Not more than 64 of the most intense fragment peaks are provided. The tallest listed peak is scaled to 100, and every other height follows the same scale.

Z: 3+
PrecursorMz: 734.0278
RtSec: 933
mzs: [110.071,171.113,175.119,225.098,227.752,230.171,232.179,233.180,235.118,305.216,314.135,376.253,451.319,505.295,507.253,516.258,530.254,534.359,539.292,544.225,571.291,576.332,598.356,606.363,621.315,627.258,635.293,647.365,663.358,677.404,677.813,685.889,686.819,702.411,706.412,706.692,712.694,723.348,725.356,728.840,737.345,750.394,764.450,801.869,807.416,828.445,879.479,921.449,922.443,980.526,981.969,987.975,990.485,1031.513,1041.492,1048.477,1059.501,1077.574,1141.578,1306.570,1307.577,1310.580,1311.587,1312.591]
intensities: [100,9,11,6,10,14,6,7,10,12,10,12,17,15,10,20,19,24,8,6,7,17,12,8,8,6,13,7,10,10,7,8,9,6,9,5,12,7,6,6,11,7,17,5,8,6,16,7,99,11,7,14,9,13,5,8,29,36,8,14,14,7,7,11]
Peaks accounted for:
110.071	immonium H
235.118	int. HP
305.216	whole tag
314.135	int. PTD
376.253	b1
451.319	y1
505.295	b2
530.254	b8 2+
534.359	y2-CH4SO
539.292	y7-CH4SO 2+
544.225	int. PTDTE
571.291	y7 2+
576.332	b3
598.356	y2
663.358	b4
677.813	b11-H2O 2+
686.819	b11 2+
712.694	parent-CH4SO 3+
737.345	b12 2+
750.394	b5
764.450	y4-CH4SO
801.869	b13 2+
807.416	b6
828.445	y4
879.479	y5-CH4SO
922.443	b7
980.526	y6-CH4SO
1031.513	a8
1041.492	b8-H2O
1059.501	b8
1077.574	y7-CH4SO
1141.578	y7
Putative peptide: [+304.2071]-AEASSGDHPTDTEM[+15.9949]K[+304.2071] (99%)
PTMs: a TMTpro tag on the N-terminus, oxidation on M14 and a TMTpro tag on K15
Molecular formula: C78[13C]14H148N20[15N]4O35S
Theoretical neutral mass: 2199.0611 Da
Precursor mass error: +0.2 ppm
Cleavages seen: 12 of 14
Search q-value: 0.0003
Protein: Peptidyl-prolyl cis-trans isomerase FKBP4 (FKBP4, Q02790)
Position in protein: 427-441
Taxon: Homo sapiens
Observed mass: 2199.062 Da
Residues the ladder does not order: P9-D11

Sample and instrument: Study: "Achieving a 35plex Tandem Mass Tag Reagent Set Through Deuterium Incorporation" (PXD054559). organism=Homo sapiens. Recorded for this sample: material: cells. Protease for the digest: trypsin. Precursors were fragmented using HCD.